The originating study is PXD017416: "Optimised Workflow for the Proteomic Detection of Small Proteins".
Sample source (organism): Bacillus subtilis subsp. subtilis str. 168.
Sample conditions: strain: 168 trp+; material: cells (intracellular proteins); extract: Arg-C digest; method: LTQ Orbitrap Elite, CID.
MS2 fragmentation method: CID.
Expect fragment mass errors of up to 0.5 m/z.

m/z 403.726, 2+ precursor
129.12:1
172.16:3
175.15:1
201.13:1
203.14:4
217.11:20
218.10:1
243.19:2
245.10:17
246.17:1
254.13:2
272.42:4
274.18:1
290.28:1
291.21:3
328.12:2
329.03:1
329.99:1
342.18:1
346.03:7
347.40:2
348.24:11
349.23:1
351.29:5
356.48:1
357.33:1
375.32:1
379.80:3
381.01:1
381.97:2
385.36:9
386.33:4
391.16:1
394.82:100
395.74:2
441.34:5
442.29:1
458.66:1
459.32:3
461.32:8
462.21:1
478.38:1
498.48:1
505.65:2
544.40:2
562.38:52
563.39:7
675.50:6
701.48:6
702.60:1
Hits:
* MLTIGGKS (confidence 0.99)
Chemical formula: C34H63N9O11S
Calculated mass: 805.4368 Da
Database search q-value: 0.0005
Neutral mass: 805.437 Da
Specificity: one end was not made by the enzyme
Fragment annotation: a2 or y2-NH3 = 217.11, b2 = 245.10, y3 = 291.21, y4 = 348.24, b7 2+ = 351.29, p-H2O 2+ = 394.82, b4-H2O = 441.34, b4-H2O iso1 = 442.29, b4 = 459.32, y5 = 461.32, y5 iso1 = 462.21, y6-H2O = 544.40, y6 = 562.38, y6 iso1 = 563.39, y7 = 675.50, b7 = 701.48, b7 iso1 = 702.60